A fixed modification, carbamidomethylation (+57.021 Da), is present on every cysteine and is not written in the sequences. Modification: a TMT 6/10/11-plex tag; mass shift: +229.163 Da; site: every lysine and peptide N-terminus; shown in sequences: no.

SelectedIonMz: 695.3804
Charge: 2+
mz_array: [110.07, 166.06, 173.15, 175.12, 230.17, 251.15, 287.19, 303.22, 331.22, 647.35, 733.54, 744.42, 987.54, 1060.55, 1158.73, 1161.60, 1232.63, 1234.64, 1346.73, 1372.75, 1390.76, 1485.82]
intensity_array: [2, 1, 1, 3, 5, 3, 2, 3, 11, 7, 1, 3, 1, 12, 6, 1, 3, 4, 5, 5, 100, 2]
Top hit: TPLSDSGVTQR - 90%
PTMs: only the fixed ones; Calculated monoisotopic mass: 1388.7462 Da; Matched intensity: 16%; Organism: Homo sapiens; Residues whose order the peaks leave open: P2-D5, S6-Q10
Explained peaks: 175.12 is y(1), 647.35 is y(6), 331.22 is b(1), 303.22 is a(1), 230.17 is tag ion

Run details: The origin of the sample is Homo sapiens. Cleaved with trypsin. The spectra were recorded on Q Exactive HF-X. Note that fragments of known charge are reported as if singly charged.